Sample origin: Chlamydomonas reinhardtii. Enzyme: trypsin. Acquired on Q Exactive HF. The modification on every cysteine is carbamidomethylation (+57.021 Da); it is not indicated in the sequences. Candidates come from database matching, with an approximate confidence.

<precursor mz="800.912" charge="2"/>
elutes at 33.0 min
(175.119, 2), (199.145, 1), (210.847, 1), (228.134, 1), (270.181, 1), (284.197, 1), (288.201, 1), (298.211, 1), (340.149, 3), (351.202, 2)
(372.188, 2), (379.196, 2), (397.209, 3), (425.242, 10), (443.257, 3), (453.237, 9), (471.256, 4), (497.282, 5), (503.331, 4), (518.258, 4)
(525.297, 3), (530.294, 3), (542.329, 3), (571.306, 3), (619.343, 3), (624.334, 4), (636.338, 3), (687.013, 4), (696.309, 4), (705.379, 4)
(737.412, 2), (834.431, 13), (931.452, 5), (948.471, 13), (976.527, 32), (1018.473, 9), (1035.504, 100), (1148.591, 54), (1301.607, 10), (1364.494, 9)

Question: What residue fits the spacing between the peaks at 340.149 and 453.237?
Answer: The gap is 113.088, which matches leucine or isoleucine (L/I), residue mass 113.084.

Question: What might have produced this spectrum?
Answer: (pyro)-QDLIISNSEDKSIR, 99%

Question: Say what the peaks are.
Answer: 1035.504 is y9, 1148.591 is y10, 834.431 is y7, 948.471 is y8, 425.242 is a4, 1018.473 is y9-NH3, 453.237 is b4, 931.452 is y8-NH3, 518.258 is y9++, 503.331 is y4, 340.149 is b3, 175.119 is y1, 288.201 is y2